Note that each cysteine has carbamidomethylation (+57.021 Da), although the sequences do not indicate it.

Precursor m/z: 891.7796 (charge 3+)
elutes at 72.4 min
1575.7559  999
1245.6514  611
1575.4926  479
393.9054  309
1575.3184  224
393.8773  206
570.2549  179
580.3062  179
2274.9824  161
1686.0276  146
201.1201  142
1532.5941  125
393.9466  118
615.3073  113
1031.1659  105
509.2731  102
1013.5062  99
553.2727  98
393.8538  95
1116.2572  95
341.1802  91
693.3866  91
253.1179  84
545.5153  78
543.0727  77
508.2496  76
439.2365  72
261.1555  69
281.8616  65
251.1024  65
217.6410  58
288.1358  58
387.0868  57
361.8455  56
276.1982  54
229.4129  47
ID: SLSASTSLCSLAYSPNGGNILATFNK
Estimated confidence: weak, 60%
Not ruled out: none of these [weak, 40%]
Observed mass: 2672.317 Da
What each peak is: 261.1555: y2, 509.2731: y4, 580.3062: y5, 693.3866: y6, 1245.6514: y12, 201.1201: b2, 341.1802: b4-18, 553.2727: int PNGGNI

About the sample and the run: The sample comes from Schistosoma mansoni. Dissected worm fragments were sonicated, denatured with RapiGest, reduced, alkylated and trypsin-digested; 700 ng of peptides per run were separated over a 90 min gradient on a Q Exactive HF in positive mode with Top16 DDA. Experimental condition: material: esophageal fragment of adult worm; time: adult, 45 days after mouse infection. enzyme=trypsin. Acquired on Q Exactive HF.